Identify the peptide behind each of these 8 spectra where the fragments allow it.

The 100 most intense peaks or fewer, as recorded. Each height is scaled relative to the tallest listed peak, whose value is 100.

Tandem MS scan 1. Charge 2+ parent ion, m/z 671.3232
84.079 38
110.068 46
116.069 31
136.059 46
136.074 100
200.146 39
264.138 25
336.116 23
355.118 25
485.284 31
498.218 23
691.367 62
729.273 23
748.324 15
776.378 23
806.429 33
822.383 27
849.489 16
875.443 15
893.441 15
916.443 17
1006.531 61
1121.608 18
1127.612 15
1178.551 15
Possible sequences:
1) YGDLSDTSNLTR (0.80)
Observed mass: 1340.632 Da
Identified fragments: 136.074 immonium Y | 336.116 b3 | 485.284 y4-H2O | 691.367 y6 | 1178.551 y11

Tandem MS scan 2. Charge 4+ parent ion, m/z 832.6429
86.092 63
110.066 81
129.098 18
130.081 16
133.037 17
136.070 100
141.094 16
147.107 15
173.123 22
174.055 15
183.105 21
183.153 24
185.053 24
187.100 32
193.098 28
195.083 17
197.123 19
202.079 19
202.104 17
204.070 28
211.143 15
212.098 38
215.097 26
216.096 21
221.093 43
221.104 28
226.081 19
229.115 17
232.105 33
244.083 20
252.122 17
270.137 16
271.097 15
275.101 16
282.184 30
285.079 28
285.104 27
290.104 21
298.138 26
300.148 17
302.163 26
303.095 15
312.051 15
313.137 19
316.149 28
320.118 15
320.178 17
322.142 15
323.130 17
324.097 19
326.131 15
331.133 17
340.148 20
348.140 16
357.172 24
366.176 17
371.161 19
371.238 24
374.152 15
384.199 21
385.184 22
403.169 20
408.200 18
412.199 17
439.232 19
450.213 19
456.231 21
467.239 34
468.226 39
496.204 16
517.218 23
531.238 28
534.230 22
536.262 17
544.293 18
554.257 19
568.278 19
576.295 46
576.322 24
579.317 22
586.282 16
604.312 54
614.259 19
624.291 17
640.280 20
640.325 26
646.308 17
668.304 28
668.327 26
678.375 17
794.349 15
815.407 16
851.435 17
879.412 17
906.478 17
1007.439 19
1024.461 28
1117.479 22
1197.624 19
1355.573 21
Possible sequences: no peptide assigned
Observed mass: 3326.542 Da

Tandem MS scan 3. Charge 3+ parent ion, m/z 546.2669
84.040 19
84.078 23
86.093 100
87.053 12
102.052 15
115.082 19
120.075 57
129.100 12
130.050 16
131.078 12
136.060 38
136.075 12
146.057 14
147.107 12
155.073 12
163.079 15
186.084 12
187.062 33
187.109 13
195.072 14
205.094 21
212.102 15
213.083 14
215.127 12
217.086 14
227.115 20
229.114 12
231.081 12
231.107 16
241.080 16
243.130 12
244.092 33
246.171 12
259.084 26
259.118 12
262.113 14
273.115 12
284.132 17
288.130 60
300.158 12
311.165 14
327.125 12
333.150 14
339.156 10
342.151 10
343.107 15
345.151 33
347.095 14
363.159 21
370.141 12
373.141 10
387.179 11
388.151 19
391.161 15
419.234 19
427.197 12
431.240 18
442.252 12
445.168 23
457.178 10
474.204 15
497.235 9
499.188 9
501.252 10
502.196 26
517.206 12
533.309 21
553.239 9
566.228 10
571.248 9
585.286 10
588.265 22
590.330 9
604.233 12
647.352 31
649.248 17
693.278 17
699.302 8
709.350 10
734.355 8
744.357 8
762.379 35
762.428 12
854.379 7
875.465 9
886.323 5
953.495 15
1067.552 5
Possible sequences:
1) EEFGGELIDGGPW[Trp->Kynurenin]VK (0.40)
Observed mass: 1635.779 Da
Identified fragments: 115.082 y2-NH3 2+ | 241.080 b2-H2O | 388.151 b3-H2O | 445.168 b4-H2O | 502.196 b5-H2O | 533.309 y4 | 590.330 y5 | 647.352 y6 | 649.248 b6 | 762.379 y7 | 875.465 y8

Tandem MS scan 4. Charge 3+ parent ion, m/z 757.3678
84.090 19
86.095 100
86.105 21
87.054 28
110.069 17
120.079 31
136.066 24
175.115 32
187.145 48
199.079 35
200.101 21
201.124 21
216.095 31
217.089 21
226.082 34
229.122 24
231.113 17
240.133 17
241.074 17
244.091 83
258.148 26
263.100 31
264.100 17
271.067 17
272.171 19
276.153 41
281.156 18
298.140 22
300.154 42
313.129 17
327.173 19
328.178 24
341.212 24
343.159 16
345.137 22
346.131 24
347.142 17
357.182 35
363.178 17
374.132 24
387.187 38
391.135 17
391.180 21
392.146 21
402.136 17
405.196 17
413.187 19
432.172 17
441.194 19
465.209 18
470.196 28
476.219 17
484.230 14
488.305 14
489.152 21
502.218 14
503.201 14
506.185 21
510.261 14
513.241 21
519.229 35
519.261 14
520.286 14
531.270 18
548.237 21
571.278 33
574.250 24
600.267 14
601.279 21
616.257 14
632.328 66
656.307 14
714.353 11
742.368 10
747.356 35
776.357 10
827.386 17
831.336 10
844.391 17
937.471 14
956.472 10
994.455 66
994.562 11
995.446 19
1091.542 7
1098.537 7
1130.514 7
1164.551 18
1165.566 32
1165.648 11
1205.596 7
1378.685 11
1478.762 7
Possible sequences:
1) NEFDLSSVTIGLGW[Trp->Kynurenin]DINEEK (0.40)
Observed mass: 2269.082 Da
Identified fragments: 86.095 immonium L/I | 87.054 a1 | 120.079 immonium F | 216.095 a2 | 226.082 b2-H2O | 244.091 b2 | 258.148 y2-H2O | 276.153 y2 | 343.159 DIN internal | 374.132 b3-NH3 | 387.187 y3-H2O | 392.146 EFD internal | 405.196 y3 | 489.152 b4-NH3 | 502.218 y4-NH3 | 506.185 b4 | 632.328 y5 | 747.356 y6 | 994.455 y8 | 1164.551 y10 | 1378.685 y12

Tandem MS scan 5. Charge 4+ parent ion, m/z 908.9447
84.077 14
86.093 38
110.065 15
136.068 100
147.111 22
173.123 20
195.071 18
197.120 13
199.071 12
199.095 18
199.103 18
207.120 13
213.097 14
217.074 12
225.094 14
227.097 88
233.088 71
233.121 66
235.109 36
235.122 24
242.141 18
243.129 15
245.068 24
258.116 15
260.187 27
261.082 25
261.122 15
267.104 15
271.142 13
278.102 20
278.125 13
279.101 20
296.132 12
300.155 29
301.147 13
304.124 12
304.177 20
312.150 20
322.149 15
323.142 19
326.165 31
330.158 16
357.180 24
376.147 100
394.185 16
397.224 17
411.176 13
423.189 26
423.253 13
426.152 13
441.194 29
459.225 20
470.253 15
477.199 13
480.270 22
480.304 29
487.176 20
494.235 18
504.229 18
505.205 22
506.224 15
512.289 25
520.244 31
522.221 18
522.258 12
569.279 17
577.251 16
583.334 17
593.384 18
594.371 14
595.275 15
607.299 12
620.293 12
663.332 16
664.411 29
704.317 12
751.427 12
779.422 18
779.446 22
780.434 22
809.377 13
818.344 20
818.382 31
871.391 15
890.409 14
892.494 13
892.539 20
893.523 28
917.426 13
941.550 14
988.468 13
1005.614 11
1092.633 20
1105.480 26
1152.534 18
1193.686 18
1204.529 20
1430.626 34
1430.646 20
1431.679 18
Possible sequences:
1) YN[Deamidated]PEVDTAPHSAFYDVPYDEQTSLLDALGYIK (0.60)
2) YNPEVDTAPHSAFYDVPYDEQTSLLDALGYIK with an M+1 precursor (0.20)
Observed mass: 3631.750 Da
Identified fragments for the first candidate: 147.111 y1 | 261.082 b2-H2O | 279.101 b2 | 376.147 b3 | 423.253 y3 | 487.176 b4-H2O | 664.411 y6 | 779.422 y7 | 1005.614 y9 | 1092.633 y10 | 1193.686 y11 | 1430.626 b13

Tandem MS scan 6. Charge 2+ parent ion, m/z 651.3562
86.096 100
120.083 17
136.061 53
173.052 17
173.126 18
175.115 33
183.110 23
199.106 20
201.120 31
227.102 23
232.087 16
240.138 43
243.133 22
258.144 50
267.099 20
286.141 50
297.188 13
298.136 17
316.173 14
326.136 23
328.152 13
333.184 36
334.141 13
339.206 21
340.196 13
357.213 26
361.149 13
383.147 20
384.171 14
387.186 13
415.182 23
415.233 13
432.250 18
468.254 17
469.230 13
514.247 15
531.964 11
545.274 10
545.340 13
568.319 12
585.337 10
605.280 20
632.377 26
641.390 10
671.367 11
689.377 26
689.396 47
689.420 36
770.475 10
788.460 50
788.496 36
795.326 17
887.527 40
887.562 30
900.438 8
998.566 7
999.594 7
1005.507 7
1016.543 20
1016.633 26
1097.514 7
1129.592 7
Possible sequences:
1) DGIEVVGSLVGTR (0.99)
Elemental formula: C55H96N16O20 | Precursor error: -0.6 ppm | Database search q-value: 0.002 | Observed mass: 1300.698 Da | Cleavage: one end was not made by the enzyme
Identified fragments: 86.096 immonium L/I | 175.115 y1 | 258.144 a3 | 286.141 b3 | 333.184 y3 | 357.213 VGSL internal | 387.186 a4 | 415.182 b4 | 415.233 y4-NH3 | 432.250 y4 | 514.247 b5 | 545.340 y5 | 585.337 y12-NH3 2+ | 632.377 y6 | 689.396 y7 | 788.460 y8 | 887.527 y9 | 998.566 y10-H2O

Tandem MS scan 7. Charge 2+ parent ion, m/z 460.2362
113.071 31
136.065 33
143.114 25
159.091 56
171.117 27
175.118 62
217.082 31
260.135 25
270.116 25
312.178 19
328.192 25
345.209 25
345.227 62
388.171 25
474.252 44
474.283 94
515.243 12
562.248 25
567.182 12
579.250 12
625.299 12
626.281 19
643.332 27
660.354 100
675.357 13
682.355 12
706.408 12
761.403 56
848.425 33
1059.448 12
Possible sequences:
1) ASTWEGIR (0.65)
2) ASTWEGLR (0.35)
Observed mass: 918.458 Da
Identified fragments for the first candidate: 159.091 immonium W | 175.118 y1 | 328.192 y3-NH3 | 345.227 y3 | 643.332 y5-NH3 | 660.354 y5 | 761.403 y6 | 848.425 y7

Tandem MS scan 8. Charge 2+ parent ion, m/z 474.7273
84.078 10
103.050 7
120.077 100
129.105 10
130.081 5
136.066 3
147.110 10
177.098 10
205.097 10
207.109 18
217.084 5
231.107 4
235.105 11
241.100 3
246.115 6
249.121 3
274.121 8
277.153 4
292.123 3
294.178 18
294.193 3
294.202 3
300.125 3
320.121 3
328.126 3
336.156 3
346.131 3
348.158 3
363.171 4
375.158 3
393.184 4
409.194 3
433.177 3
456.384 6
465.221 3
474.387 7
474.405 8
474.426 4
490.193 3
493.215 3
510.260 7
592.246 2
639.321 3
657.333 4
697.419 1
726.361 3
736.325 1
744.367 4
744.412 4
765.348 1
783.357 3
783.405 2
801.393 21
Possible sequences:
1) FGSFTDFK (0.99)
Elemental formula: C46H61N9O13 | Precursor error: +1.2 ppm | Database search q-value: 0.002 | Observed mass: 947.440 Da | Cleavage: one end was not made by the enzyme
Identified fragments: 129.105 y1-H2O | 147.110 y1 | 205.097 b2 | 274.121 b3-H2O | 277.153 y2-NH3 | 294.178 y2 | 336.156 SFT internal | 510.260 y4 | 639.321 y5-H2O | 657.333 y5 | 726.361 y6-H2O | 744.367 y6 | 783.357 y7-H2O | 801.393 y7

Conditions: The sample originates from Klebsiella pneumoniae. The enzyme used for digestion was trypsin. The mass spectrometer used for acquisition was TripleTOF 5600.